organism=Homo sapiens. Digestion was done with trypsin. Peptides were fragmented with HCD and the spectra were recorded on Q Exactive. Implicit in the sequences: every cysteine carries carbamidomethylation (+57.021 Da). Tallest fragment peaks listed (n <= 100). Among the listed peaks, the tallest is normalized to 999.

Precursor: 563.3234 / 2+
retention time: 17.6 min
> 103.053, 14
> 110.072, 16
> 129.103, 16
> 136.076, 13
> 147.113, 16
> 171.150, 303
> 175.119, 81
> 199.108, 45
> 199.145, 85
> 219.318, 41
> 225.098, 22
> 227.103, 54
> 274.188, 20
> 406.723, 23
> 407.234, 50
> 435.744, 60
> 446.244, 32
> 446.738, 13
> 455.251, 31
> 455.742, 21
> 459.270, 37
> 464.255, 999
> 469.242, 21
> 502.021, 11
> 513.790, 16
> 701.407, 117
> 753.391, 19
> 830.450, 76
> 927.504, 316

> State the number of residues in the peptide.
Length: 9 residues.

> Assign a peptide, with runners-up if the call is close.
{"VVPEK[GG]NAVR": 0.99}

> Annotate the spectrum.
a2 171.150, y1 175.119, internal PE-28 199.108, b2 199.145, internal PE 227.103, y2 274.188, y6-18^2 406.723, b4-18 407.234, y7-18^2 455.251, y7-17^2 455.742, y4 459.270, y7^2 464.255, internal PEK[GG] 469.242, y8^2 513.790, y5 701.407, internal PEK[GG]NAV 753.391, y6 830.450, y7 927.504

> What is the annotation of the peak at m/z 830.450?
m/z 830.450 is assigned as y6, that is, the last 6 residues (EKNAVR), charge 1+.

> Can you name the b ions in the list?
b2.